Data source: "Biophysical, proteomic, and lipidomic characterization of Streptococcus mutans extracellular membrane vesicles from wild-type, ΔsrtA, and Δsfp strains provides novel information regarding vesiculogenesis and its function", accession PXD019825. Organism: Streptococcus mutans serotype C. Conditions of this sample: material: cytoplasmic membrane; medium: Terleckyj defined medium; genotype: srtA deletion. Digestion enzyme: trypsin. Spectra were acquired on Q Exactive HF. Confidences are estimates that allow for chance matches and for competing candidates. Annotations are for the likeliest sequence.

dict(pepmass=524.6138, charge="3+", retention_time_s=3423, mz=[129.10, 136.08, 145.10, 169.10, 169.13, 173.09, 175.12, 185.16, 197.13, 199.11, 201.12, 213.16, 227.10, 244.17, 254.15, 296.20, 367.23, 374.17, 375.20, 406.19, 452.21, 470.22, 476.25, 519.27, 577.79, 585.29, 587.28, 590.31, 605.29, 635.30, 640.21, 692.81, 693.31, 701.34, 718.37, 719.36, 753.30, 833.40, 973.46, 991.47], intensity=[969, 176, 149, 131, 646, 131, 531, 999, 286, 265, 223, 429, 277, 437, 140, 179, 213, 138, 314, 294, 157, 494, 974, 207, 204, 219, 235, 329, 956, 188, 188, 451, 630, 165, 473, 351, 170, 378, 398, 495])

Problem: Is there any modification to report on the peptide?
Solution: Negative.

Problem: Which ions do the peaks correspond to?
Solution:
  145.10 int(TA-28)
  169.10 int(AP)
  169.13 int(PV-28)
  173.09 int(TA)
  175.12 y1
  185.16 a2
  197.13 int(PV)
  201.12 int(VT)
  213.16 b2
  254.15 int(PVG)
  296.20 b3-18
  367.23 b4-18
  375.20 y3
  470.22 int(PVGTD)
  476.25 y4
  585.29 y11-18^2+
  587.28 y5-18
  605.29 y5
  701.34 y6-17
  718.37 y6
  833.40 y7
  973.46 y9-18
  991.47 y9

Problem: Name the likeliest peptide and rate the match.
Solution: LVTAPVGTDLETAER, 99%